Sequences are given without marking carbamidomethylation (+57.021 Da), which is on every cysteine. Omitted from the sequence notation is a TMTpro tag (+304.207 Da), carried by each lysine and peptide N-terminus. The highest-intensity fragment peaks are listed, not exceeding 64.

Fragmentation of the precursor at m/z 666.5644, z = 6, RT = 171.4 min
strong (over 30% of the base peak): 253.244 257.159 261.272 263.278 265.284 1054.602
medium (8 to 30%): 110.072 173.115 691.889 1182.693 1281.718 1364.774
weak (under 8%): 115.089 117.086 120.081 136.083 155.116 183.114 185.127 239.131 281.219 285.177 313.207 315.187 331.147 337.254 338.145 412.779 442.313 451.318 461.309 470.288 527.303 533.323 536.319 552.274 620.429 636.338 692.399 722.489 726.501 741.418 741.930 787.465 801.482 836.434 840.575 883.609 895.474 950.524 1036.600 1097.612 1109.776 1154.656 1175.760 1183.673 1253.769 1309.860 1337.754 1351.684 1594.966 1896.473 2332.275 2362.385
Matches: {"SKDDQVTVIGAGVTLHEALAAAELLKK": "probable, 90%"}
Theoretical neutral mass: 3993.3620 Da; Precursor mass error: -4.8 ppm; Intensity explained: 19%; Backbone bonds with an ion: 10 of 26; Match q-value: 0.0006; Taxon: Cricetulus griseus; Observed mass: 3993.343 Da
Assignments:
- y1, 451.318
- y2, 883.609
- y2^2, 442.313
- y4, 1109.776
- y6, 1309.860
- b2^2, 412.779
- b3^2, 470.288
- b4, 1054.602
- b6, 1281.718
- b7^2, 691.889
- b8^2, 741.418
- b4-H2O, 1036.600
- b7-H2O, 1364.774
- immonium H, 110.072

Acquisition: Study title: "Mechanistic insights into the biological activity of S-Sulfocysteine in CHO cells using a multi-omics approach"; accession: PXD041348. This sample is of Cricetulus griseus origin. The enzyme used for digestion was trypsin. Instrument = timsTOF Pro.